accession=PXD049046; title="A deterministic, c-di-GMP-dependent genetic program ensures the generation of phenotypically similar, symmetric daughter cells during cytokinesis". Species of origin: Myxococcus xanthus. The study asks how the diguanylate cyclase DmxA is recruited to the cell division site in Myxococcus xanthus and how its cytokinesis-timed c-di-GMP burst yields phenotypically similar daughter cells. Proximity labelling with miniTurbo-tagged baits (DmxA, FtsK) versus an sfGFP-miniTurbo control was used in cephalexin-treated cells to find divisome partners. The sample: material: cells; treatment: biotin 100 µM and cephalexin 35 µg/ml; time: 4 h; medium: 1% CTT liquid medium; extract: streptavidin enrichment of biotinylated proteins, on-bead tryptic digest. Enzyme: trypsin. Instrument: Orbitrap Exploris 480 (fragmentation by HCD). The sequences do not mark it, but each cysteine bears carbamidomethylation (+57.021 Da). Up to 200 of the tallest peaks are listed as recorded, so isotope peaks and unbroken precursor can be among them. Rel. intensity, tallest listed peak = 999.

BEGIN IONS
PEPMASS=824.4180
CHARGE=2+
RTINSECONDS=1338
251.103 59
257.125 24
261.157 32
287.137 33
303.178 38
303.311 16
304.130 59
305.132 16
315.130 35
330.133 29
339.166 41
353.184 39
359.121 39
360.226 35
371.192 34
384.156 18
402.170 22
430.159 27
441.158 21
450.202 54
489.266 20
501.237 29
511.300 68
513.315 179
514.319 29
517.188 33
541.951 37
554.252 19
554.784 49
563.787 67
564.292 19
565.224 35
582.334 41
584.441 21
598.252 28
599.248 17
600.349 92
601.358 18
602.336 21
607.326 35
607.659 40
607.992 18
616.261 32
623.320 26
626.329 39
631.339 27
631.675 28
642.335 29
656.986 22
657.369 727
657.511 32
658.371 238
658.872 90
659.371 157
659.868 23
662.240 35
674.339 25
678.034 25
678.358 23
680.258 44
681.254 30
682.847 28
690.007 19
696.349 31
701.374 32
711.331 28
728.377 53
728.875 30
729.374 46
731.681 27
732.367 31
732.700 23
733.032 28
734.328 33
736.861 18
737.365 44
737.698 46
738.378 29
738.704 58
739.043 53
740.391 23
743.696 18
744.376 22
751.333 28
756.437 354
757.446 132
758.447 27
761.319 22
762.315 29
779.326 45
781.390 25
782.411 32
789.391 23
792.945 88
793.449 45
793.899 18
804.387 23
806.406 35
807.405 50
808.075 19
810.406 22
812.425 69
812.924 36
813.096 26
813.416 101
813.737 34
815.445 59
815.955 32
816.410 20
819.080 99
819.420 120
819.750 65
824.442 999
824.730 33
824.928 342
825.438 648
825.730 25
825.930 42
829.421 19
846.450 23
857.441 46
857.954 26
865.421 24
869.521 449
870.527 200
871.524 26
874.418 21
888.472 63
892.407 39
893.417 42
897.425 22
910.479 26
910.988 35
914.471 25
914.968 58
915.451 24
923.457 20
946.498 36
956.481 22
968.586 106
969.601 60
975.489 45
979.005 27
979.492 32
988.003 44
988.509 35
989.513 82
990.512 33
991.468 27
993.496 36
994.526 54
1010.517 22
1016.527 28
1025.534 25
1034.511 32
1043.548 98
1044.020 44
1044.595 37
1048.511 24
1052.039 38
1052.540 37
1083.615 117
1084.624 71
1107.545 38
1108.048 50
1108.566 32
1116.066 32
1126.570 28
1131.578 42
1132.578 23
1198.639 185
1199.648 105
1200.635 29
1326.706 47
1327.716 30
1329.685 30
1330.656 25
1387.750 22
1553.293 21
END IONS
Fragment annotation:
303.178 → y3
513.315 → y5
600.349 → y6
657.369 → y7
756.437 → y8
869.521 → y9
968.586 → y10
1083.615 → y11
1198.639 → y12
1326.706 → y13
251.103 → b2
450.202 → b4
565.224 → b5
680.258 → b6
779.326 → b7
892.407 → b8
991.468 → b9
1048.511 → b10
582.334 → y6-H2O
304.130 → b3-H2O
662.240 → b6-H2O
761.319 → b7-H2O
287.137 → internal SAQ
315.130 → internal AQD
330.133 → internal DDV
359.121 → internal QDD
430.159 → internal AQDD
305.132 → b3-H2O+i
514.319 → y5+i
601.358 → y6+i
658.371 → y7+i
659.371 → y7+2i
757.446 → y8+i
758.447 → y8+2i
870.527 → y9+i
871.524 → y9+2i
893.417 → b8+i
1084.624 → y11+i
1199.648 → y12+i
1327.716 → y13+i
Rank 1: YSAQDDVLVGSPIAGR
Est. probability: 0.99
Molecular formula: C71H114N20O25 | Intensity explained: 37% | Cleavages seen: 11 of 15 | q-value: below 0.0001 | Measured neutral mass: 1646.821 Da
Likely interfering peptide: ELQQFNHLVTHHTYVHENVK/3 at m/z 825.08, with y3 360.226, b3 371.192, y4 489.266, y5 626.329, b7 897.425, y8 989.513, y9 1126.570